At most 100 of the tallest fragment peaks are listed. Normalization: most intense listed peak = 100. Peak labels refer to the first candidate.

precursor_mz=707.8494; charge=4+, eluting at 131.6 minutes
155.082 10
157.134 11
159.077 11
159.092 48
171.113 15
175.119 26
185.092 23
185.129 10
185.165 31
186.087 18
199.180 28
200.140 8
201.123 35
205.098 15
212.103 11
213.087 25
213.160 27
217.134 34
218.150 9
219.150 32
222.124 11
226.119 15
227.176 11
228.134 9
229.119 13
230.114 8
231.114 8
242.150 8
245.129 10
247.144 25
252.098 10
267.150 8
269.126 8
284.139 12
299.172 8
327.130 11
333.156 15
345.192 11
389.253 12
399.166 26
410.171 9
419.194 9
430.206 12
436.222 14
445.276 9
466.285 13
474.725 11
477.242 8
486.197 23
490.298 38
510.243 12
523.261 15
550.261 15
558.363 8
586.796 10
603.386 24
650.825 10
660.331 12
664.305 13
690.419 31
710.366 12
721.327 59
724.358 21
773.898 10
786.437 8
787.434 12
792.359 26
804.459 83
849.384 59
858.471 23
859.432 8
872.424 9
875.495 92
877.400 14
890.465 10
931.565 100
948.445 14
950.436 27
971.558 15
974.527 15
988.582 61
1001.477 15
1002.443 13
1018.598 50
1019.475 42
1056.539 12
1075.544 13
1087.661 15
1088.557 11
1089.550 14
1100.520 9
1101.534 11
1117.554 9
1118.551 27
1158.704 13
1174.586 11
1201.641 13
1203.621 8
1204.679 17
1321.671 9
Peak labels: 849.384 y8, 721.327 y6, 159.092 Imm-W, 201.123 y2-17, 950.436 y9, 792.359 y7, 724.358 b13^2, 186.087 int(GAG), 550.261 y4, 226.119 b3, 333.156 int(FGQ), 974.527 b9, 436.222 y3, 664.305 y5, 430.206 b5, 327.130 int(PDN), 212.103 int(TGA-18), 650.825 b12^2, 773.898 b14^2, 419.194 y3-17, 218.150 y2, 230.114 int(TGA), 299.172 int(GQL), 200.140 y2-18
First choice: AGPFGQLFRPDNFVFGQTGAGNNW[+31.9898]AK
Posterior probability: 0.90
Mods: dioxidation on W24 | Theoretical neutral mass: 2827.3467 Da | Mass error: +7.7 ppm | Share of listed intensity explained: 24% | Cleavages seen: 14 of 25 | Order not shown by the fragments: A1-P3, F4-G5, Q6-R9, P10-N12, F15-Q17, A25-K26

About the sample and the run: Peptides were generated by digestion with trypsin. Acquisition was done on Q Exactive.